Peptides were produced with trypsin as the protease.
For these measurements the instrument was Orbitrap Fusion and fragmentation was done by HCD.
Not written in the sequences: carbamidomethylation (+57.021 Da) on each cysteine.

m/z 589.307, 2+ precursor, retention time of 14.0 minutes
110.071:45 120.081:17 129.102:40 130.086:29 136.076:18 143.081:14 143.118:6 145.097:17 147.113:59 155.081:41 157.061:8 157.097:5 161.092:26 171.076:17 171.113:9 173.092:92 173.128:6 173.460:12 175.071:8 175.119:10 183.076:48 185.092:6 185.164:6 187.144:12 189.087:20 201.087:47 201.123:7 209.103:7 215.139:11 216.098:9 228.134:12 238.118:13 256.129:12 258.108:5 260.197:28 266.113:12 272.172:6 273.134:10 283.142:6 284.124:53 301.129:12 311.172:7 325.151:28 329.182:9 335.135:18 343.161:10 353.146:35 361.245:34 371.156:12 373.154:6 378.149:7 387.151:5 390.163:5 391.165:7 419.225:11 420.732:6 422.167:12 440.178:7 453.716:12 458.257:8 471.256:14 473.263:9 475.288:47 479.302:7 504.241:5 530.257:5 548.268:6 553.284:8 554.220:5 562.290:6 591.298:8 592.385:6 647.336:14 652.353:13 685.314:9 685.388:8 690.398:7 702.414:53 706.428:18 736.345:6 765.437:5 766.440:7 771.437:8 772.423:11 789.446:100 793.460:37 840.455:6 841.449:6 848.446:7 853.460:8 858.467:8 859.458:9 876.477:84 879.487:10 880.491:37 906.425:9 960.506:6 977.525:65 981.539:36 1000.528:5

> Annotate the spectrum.
y1-H2O 129.102
y1-NH3 130.086
y1 147.113
SS-H2O internal 157.061
TS-CO internal 161.092
TS-H2O internal 171.076
a2 173.092
SS internal 175.071
b2-H2O 183.076
TL-CO internal 187.144
TS internal 189.087
b2 201.087
TL internal 215.139
NT internal 216.098
NL internal 228.134
y2 260.197
b3-H2O 284.124
LNT-H2O internal 311.172
LNT internal 329.182
y3 361.245
b4-H2O 371.156
TSSN internal 390.163
y4-NH3 458.257
y4 475.288
b7-H2O 685.314
y6-NH3 685.388
y6 702.414
y7-H2O 771.437
y7-NH3 772.423
y7 789.446
y8-H2O 858.467
y8-NH3 859.458
y8 876.477
y9-NH3 960.506
y9 977.525

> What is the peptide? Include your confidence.
EATSSNLNTLK - 99%

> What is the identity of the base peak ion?
The ion y7 accounts for m/z 789.446: the last 7 residues (SNLNTLK), charge 1+.

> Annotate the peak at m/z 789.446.
The ion observed at m/z 789.446 is y7. It represents the last 7 residues (SNLNTLK), charge 1+.

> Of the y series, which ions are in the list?
y1, y2, y3, y4, y6, y7, y8 and y9.